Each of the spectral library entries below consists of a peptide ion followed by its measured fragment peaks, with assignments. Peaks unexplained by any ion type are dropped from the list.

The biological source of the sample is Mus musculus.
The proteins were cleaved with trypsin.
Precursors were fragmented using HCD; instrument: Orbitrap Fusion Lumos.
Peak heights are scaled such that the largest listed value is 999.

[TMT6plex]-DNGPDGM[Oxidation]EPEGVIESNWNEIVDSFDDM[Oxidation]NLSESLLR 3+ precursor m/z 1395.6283
159.092 382 immonium W
175.119 519 y1
230.170 155 tag ion
284.124 540 PEG internal
288.204 203 y2
345.197 143 b1
357.177 221 NEI internal
459.241 171 b2
488.319 468 y4
516.263 292 b3
617.363 324 y5
704.394 728 y6
728.341 934 b5
785.364 262 b6
817.477 261 y7
868.400 193 b7-CH4SO
931.521 357 y8
932.399 399 b7
997.443 654 b8-CH4SO
1014.558 537 y9-CH4SO
1043.434 157 b8-H2O
1061.441 999 b8
1129.584 374 y10-CH4SO
1193.579 190 y10
1223.542 153 b10-CH4SO
1224.551 172 b10-CH4SO 13C
1244.612 169 y11-CH4SO
1287.541 153 b10
1308.612 179 y11
1344.564 214 b11
1379.626 215 b12-CH4SO
1391.676 161 y12-CH4SO
1392.690 201 y12-CH4SO 13C
1426.606 139 b12-NH3
1443.631 310 b12
1444.627 364 b12 13C
1478.711 520 y13-CH4SO
1492.703 155 b13-CH4SO
1556.705 234 b13
1593.741 290 y14-CH4SO
1594.742 472 y14-CH4SO 13C
1657.734 227 y14
1692.808 320 y15-CH4SO
Conf.: 0.99

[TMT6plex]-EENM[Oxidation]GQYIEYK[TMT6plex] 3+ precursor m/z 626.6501
136.076 607 immonium Y
186.087 76 GQ internal
215.139 49 IE-CO internal
230.170 273 tag ion
243.134 47 IE internal
249.160 153 YI-CO internal
277.154 34 YI internal
331.218 27 a1
333.123 22 M[Oxidation]GQ internal
359.213 103 b1
376.276 659 y1
460.261 22 a2
488.255 179 b2
539.339 849 y2
574.304 82 a3
584.288 41 b3-H2O
585.271 21 b3-NH3
602.299 711 b3
650.371 177 y3-H2O
668.382 999 y3
685.336 85 b4-CH4SO
742.357 149 b5-CH4SO
749.334 219 b4
781.466 389 y4
806.355 232 b5
870.415 274 b6-CH4SO
906.419 117 a6
934.413 506 b6
944.529 182 y5
1033.478 63 b7-CH4SO
1034.481 76 b7-CH4SO 13C
1069.481 56 a7
1097.477 119 b7
Conf.: 0.99

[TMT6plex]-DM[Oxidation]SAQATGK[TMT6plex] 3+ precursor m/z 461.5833
145.097 27 AT-CO internal
155.081 31 AT-H2O internal
159.076 19 SA internal
172.108 15 AQ-CO internal
173.092 23 AT internal
200.103 29 AQ internal
230.170 235 tag ion
258.671 17 y3-H2O^2
267.676 21 y3^2
294.189 25 y4-H2O^2
317.202 55 a1
345.197 220 b1
358.219 25 y5-H2O^2
376.276 262 y1
428.235 87 b2-CH4SO
433.297 999 y2
492.233 303 b2
515.266 269 b3-CH4SO
516.334 43 y3-H2O
534.345 648 y3
551.270 191 a3
561.254 395 b3-H2O
579.265 791 b3
586.303 233 b4-CH4SO
587.371 169 y4-H2O
605.382 382 y4
622.307 230 a4
632.291 42 b4-H2O
650.302 488 b4
714.362 195 b5-CH4SO
715.429 31 y5-H2O
716.414 120 y5-NH3
733.440 89 y5
750.365 59 a5
778.360 185 b5
785.397 29 b6-CH4SO
821.401 14 a6
849.397 26 b6
Conf.: 0.99

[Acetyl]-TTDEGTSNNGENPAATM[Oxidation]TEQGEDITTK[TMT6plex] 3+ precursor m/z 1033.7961
141.102 37 PA-CO internal
144.065 83 b1
169.061 33 EG-H2O internal
169.097 67 PA internal
171.076 45 TS-H2O internal
187.071 44 EG internal
189.087 33 TS internal
199.071 63 TD-H2O internal
203.102 30 TT internal
212.103 60 NP internal
217.082 210 TD internal
227.102 52 b2-H2O
229.093 42 NN internal
230.170 239 tag ion
240.133 35 PAA internal
245.076 105 DE internal
249.090 76 TM[Oxidation] internal
284.088 35 DEG-H2O internal
301.113 37 NGE internal
302.098 99 DEG internal
341.182 47 PAAT internal
342.129 187 b3-H2O
346.124 148 TDE internal
359.157 50 TEQ internal
360.140 83 b3
376.275 455 y1
378.132 37 M[Oxidation]TE internal
403.146 64 TDEG internal
415.156 36 NNGE internal
471.171 59 b4-H2O
477.323 430 y2
489.183 54 b4
506.191 52 M[Oxidation]TEQ internal
546.203 69 b5
578.371 999 y3
691.455 407 y4
806.480 308 y5
935.524 132 y6
974.532 47 y7-H2O
992.545 526 y7
1102.596 69 y8-H2O
1103.582 168 y8-NH3
1120.602 144 y8
1121.604 155 y8 13C
1249.645 71 y9
1350.692 154 y10
1351.695 158 y10 13C
1433.729 76 y11-CH4SO
1434.729 84 y11-CH4SO 13C
1534.785 48 y12-CH4SO
1535.791 64 y12-CH4SO 13C
1605.819 44 y13-CH4SO
Conf.: 0.99

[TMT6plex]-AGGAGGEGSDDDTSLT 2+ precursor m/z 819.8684
120.065 23 y1
145.060 27 GS internal
171.076 67 TS-H2O internal
173.128 149 SL-CO internal
185.055 28 SD-H2O internal
187.071 43 GE internal
189.087 22 TS internal
199.071 36 DT-H2O internal
201.123 37 SL internal
203.066 71 SD internal
215.139 81 y2-H2O
217.082 56 DT internal
230.170 120 tag ion
231.061 105 DD internal
233.149 62 y2
242.077 62 GSD-H2O internal
244.092 38 GGE internal
260.087 30 GSD internal
273.212 46 a1
301.207 122 b1
302.171 72 y3-H2O
314.098 64 DDT-H2O internal
318.093 37 SDD internal
332.108 25 DDT internal
346.088 58 DDD internal
358.229 71 b2
375.114 55 GSDD internal
387.255 21 a3
415.250 153 b3
433.120 40 SDDD internal
458.292 147 a4
486.287 403 b4
515.314 28 a5
543.309 424 b5
572.335 67 a6
600.330 510 b6
701.378 287 a7
729.373 999 b7
768.384 40 b8-H2O
786.394 467 b8
845.431 133 a9
855.415 57 b9-H2O
873.426 288 b9
970.444 58 b10-H2O
988.453 394 b10
1085.469 46 b11-H2O
1103.480 343 b11
1200.498 53 b12-H2O
1218.508 453 b12
1291.561 46 a13
1301.544 61 b13-H2O
1319.555 63 b13
1378.592 75 a14
1388.576 299 b14-H2O
1406.587 56 b14
Conf.: 0.99